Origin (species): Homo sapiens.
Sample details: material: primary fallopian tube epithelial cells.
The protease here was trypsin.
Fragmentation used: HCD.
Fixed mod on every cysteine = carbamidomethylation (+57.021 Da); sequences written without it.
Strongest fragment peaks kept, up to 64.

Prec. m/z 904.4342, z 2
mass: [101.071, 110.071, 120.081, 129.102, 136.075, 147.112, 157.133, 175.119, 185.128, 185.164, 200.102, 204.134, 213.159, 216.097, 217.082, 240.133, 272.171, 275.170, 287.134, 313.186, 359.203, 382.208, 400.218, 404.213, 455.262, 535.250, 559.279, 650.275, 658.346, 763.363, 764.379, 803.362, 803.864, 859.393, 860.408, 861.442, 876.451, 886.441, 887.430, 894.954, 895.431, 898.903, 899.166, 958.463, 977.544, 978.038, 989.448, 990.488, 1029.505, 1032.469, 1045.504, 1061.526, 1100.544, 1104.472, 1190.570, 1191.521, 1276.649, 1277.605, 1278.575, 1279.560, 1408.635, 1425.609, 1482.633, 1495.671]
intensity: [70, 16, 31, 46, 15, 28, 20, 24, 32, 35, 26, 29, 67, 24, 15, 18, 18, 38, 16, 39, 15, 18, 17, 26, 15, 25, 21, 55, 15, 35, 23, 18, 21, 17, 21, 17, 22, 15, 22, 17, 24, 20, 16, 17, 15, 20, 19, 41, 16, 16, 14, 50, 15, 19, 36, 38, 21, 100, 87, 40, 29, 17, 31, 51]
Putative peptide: IAQSMSEANLIDMEAGK 99%
Monoisotopic mass: 1806.8492 Da | Precursor mass error: +2.6 ppm | Intensity explained: 54% | Bond coverage: 15 of 16 | Species: Homo sapiens | Observed mass: 1806.854 Da | Residues the ladder does not order: I1-A2
What each peak is: 147.112 y1; 204.134 y2; 275.170 y3; 404.213 y4; 535.250 y5; 650.275 y6; 763.363 y7; 876.451 y8; 990.488 y9; 1061.526 y10; 1190.570 y11; 1277.605 y12; 1408.635 y13; 1495.671 y14; 185.128 b2; 313.186 b3; 400.218 b4; 1045.504 b10; 129.102 y1-H2O; 803.362 y15-H2O²⁺; 803.864 y15-NH3²⁺; 382.208 b4-H2O; 157.133 a2; 895.431 precursor-H2O²⁺; 200.102 int. AQ; 216.097 int. QS; 217.082 int. SE; 287.134 int. AQS; 101.071 imm. Q